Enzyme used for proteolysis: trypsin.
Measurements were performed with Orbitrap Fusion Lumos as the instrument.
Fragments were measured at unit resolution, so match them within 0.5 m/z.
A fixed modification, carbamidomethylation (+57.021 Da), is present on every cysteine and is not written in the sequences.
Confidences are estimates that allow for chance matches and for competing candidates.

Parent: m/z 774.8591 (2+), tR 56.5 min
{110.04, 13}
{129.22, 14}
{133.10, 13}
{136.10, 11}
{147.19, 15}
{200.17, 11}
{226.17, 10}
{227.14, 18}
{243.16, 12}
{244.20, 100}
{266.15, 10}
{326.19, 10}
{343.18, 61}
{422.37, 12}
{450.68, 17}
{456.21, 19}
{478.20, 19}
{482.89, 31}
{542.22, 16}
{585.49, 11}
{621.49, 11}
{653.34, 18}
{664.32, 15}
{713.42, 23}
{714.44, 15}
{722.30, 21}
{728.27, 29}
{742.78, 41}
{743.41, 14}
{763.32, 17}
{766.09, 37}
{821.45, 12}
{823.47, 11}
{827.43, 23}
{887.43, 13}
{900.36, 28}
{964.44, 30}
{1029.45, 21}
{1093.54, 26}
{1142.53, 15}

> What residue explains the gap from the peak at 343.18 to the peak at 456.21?
gap=113.03; residue=leucine or isoleucine (L/I); residue mass=113.08

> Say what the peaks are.
542.22: y4
728.27: y6 +AD
827.43: y7 +V
964.44: y8 +H
482.89: y8++
1093.54: y9 +E
653.34: y11++ +VI
244.20: b2 +DQ
343.18: b3 +V
456.21: b4 +I
722.30: b6 +EH
821.45: b7 +V
226.17: b2-H2O
227.14: b2-NH3
326.19: b3-NH3
766.09: prec-H2O++
110.04: imm. H
136.10: imm. Y

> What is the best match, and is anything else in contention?
1. DQVIEHVADM[+15.9949]YGR: 99%

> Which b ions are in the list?
b2, b3, b4, b6 and b7.

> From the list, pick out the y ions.
y4, y6, y7, y8, y9 and y11.

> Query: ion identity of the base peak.
At m/z 244.20 the ion is b2, which denotes the first 2 residues (DQ), charge 1+.